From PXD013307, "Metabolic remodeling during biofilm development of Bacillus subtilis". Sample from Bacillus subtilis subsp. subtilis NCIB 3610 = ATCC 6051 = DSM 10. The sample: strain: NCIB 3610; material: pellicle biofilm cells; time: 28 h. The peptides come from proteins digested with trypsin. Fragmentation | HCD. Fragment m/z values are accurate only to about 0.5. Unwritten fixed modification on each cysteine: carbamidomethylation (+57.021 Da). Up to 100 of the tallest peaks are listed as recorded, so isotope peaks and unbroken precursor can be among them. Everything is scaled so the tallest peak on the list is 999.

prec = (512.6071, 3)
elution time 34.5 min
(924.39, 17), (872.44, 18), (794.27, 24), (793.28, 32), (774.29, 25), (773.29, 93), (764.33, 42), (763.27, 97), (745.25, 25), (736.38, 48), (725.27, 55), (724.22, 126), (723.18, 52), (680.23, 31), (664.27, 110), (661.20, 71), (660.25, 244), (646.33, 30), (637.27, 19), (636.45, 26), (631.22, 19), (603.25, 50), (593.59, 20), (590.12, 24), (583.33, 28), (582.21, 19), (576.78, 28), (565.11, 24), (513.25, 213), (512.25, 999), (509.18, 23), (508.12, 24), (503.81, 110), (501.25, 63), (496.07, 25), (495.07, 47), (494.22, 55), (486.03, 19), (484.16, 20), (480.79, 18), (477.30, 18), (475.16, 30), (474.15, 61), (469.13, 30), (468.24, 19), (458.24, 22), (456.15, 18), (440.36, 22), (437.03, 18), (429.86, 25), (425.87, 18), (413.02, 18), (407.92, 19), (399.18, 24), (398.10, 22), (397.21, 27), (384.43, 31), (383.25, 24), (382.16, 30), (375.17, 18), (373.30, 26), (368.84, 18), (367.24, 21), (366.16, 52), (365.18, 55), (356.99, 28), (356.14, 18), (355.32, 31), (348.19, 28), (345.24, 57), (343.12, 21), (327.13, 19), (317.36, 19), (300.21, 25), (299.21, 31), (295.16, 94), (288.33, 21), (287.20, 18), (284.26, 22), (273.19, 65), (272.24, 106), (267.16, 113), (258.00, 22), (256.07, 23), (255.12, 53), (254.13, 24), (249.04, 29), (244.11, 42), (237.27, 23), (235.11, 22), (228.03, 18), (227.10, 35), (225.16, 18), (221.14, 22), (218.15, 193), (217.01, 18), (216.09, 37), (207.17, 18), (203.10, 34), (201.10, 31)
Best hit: KDASVYVIGEEGIR (99%)
Modifications: none
Chemical formula: C67H110N18O23
Share of listed intensity explained: 22%
Residues whose order the peaks leave open: K1-D2, A3-V5, I13-R14
What each peak is: a2 at 216.09; b2 at 244.11; a3 at 287.20; y2 at 288.33; y3-H2O at 327.13; y3 at 345.24; b7^2 at 382.16; y8^2 at 437.03; y4-H2O at 456.15; y4 at 474.15; b5 at 501.25; y5 at 603.25; y6 at 660.25; y6 isotope at 661.20; b6 at 664.27; b7 at 763.27; b7 isotope at 764.33; y7 at 773.29; y7 isotope at 774.29; y8 at 872.44